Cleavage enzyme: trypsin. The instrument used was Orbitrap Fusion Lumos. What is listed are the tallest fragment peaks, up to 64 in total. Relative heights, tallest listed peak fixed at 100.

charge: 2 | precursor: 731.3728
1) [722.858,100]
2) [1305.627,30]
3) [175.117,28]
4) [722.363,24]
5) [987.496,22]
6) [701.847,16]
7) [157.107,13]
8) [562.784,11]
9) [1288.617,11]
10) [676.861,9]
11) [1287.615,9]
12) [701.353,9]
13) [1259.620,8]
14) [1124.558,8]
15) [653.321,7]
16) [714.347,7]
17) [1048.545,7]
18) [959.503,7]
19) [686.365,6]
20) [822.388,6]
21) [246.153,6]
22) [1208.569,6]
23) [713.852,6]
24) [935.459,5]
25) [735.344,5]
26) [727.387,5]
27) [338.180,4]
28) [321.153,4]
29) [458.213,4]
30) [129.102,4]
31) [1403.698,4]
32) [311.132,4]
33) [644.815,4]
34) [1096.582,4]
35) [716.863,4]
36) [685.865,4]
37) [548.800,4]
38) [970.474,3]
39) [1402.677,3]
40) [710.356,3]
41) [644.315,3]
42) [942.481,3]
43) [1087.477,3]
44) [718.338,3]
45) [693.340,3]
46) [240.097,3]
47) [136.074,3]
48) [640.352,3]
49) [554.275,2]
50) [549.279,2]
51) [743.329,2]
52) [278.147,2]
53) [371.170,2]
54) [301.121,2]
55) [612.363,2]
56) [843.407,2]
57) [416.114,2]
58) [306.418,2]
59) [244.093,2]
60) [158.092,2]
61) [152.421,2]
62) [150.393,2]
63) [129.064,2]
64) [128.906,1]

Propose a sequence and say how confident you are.
RPC[+57.0215]LISPYHYR
Conf.: high, 99%

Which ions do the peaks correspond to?
722.858 = p-NH3++; 1305.627 = y10; 175.117 = y1; 722.363 = p-H2O++; 987.496 = b8; 157.107 = y1-H2O; 562.784 = b9++; 1288.617 = y10-NH3; 1287.615 = b10; 1259.620 = a10; 1124.558 = b9; 653.321 = y10++; 1048.545 = y8; 959.503 = a8; 822.388 = y6; 1208.569 = y9; 935.459 = y7; 735.344 = y5; 727.387 = b6; 338.180 = y2; 321.153 = y2-NH3; 458.213 = y3-NH3; 644.815 = y10-NH3++; 970.474 = b8-NH3; 710.356 = b6-NH3; 644.315 = b10++; 718.338 = y5-NH3; 136.074 = immonium Y; 640.352 = b5; 554.275 = b9-NH3++; 371.170 = internal-PC[+57.0215]L; 612.363 = a5; 158.092 = y1-NH3

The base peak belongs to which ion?
The peak at m/z 722.858 is assigned to p-NH3++, which represents the whole peptide after loss of ammonia.

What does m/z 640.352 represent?
m/z 640.352, ion b5, the first 5 residues (RPCLI), charge 1+.

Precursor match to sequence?
The deviation from the calculated m/z of 731.3746 is -2.5 ppm.